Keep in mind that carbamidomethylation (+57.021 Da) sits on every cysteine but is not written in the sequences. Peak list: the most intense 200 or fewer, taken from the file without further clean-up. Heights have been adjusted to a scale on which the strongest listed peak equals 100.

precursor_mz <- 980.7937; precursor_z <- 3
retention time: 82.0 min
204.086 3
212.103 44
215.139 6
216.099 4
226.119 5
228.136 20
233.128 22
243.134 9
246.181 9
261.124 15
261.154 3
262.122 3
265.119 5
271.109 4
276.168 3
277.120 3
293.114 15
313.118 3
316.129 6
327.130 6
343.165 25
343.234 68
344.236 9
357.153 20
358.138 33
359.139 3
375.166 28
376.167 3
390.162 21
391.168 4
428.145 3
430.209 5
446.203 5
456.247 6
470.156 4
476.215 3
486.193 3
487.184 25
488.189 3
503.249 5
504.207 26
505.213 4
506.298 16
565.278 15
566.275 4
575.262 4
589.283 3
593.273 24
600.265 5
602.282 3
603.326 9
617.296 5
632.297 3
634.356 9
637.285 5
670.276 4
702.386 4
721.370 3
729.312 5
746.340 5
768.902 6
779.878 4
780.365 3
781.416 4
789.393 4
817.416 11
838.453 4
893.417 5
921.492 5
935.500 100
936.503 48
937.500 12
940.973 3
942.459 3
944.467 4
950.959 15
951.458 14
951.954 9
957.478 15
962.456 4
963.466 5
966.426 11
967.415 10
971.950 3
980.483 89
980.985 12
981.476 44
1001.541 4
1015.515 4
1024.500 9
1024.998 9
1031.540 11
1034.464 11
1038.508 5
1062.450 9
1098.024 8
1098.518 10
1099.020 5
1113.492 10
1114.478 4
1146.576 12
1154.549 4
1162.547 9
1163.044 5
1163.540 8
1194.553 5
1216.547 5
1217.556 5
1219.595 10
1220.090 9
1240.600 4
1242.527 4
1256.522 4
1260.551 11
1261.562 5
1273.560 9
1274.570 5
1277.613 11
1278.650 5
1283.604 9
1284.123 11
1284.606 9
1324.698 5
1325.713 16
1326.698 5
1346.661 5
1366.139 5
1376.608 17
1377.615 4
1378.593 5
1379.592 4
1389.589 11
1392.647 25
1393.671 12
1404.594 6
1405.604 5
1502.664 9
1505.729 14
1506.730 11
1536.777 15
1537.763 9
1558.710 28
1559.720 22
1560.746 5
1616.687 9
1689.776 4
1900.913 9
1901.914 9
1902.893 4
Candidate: none found
Precursor neutral mass: 2939.359 Da

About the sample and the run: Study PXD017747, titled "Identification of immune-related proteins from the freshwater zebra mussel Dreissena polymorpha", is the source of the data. Taxon: Dreissena polymorpha. The digesting enzyme was trypsin. Measurements were performed with Q Exactive HF as the instrument.